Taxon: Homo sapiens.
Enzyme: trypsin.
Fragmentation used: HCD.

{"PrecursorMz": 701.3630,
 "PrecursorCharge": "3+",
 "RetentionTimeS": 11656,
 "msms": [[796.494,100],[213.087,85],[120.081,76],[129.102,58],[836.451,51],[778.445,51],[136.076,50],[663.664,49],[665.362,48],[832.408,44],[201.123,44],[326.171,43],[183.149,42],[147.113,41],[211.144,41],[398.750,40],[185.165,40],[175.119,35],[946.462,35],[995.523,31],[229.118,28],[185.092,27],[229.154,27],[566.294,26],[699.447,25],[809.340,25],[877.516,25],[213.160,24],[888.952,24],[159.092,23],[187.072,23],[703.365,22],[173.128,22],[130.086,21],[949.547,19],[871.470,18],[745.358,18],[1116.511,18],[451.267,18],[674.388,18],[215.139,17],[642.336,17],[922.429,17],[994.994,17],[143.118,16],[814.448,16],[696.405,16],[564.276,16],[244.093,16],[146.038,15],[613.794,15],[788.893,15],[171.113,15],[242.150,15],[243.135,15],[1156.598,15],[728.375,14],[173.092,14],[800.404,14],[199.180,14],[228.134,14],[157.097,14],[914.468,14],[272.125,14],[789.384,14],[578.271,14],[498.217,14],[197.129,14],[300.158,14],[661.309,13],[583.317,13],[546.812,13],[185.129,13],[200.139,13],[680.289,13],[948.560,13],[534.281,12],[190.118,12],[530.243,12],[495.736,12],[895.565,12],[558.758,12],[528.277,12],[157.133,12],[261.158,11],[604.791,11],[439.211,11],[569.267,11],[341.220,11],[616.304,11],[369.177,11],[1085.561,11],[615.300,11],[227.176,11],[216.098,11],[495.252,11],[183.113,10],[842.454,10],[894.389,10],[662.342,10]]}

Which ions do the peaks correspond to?
* 175.12 = y1
* 809.34 = y7
* 922.43 = y8
* 530.24 = y9^2
* 1116.51 = y10
* 558.76 = y10^2
* 615.30 = y11^2
* 788.89 = y14^2
* 832.41 = y15^2
* 888.95 = y16^2
* 946.46 = y17^2
* 994.99 = y18^2
* 663.66 = y18^3
* 211.14 = b2
* 326.17 = b3
* 616.30 = y6-CH4SO
* 800.40 = y15-CH4SO^2
* 914.47 = y17-CH4SO^2
* 183.15 = a2
* 120.08 = Imm-F

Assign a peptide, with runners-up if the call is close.
IPDISSFLLGHIEGSDM(+15.99)VR
Conf.: 90%